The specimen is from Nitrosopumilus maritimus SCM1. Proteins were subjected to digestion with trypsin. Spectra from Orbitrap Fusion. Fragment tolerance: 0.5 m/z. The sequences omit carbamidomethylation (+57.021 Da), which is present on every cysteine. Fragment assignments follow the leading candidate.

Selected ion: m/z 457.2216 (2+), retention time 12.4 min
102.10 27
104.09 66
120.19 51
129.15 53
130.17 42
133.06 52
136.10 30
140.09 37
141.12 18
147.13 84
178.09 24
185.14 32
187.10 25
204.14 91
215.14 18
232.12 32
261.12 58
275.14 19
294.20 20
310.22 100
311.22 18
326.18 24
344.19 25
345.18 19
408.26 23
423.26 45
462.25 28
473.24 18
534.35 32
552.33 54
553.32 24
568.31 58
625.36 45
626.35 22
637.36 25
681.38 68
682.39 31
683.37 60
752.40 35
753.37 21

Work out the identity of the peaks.
147.13 = y1 | 310.22 = y2 | 423.26 = y3 | 552.33 = y4 | 683.37 = y5 | 129.15 = y1-H2O | 344.19 = b3-H2O | 473.24 = b4-H2O | 102.10 = a1 | 104.09 = Imm-M | 136.10 = Imm-Y | 553.32 = y4 iso1

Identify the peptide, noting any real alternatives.
ETMEIYK - secure